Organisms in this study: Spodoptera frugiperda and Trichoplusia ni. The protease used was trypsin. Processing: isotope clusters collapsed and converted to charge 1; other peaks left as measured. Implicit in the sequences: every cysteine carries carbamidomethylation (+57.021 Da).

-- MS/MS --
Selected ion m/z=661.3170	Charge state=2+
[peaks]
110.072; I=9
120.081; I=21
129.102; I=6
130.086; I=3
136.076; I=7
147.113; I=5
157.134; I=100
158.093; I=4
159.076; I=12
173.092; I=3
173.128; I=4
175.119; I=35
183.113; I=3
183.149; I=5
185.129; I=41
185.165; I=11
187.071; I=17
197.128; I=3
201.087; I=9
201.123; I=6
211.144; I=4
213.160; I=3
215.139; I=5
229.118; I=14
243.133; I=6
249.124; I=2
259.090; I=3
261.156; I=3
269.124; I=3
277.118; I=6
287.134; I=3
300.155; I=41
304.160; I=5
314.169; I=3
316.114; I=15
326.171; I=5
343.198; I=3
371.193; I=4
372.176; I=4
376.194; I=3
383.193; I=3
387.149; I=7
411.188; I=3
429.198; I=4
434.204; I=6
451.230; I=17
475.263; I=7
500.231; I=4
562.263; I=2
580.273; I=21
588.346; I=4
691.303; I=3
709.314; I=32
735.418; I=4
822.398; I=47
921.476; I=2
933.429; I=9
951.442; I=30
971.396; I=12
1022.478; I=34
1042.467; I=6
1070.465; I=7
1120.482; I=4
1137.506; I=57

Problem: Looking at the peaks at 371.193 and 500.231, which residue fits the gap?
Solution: That is a gap of 129.038, so it matches glutamate (E) (residue mass 129.043).

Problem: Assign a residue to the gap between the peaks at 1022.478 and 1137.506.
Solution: The gap equals 115.028 and corresponds to aspartate (D), which has a residue mass of 115.027.

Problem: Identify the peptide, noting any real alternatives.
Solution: ALDAELEEFER
How sure: almost certain

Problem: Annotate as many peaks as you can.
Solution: [(175.119, "y1 +R"), (304.160, "y2 +E"), (451.230, "y3 +F"), (580.273, "y4 +E"), (709.314, "y5 +E"), (822.398, "y6 +L"), (951.442, "y7 +E"), (1022.478, "y8 +A"), (1137.506, "y9 +D"), (185.129, "b2 +AL"), (300.155, "b3 +D"), (371.193, "b4 +A"), (500.231, "b5 +E"), (158.093, "y1-NH3"), (287.134, "y2-NH3"), (434.204, "y3-NH3"), (562.263, "y4-H2O"), (691.303, "y5-H2O"), (933.429, "y7-H2O"), (1120.482, "y9-NH3"), (157.134, "a2"), (343.198, "a4"), (159.076, "int(DA-CO)"), (173.092, "int(AE-CO)"), (187.071, "int(DA)"), (201.087, "int(AE)"), (201.123, "int(LD-CO)"), (215.139, "int(EL-CO)"), (229.118, "int(LD)"), (243.133, "int(EL)"), (249.124, "int(EF-CO)"), (259.090, "int(EE)"), (277.118, "int(EF)"), (314.169, "int(AEL)"), (316.114, "int(DAE)"), (372.176, "int(ELE)"), (429.198, "int(LDAE)"), (120.081, "immonium F")]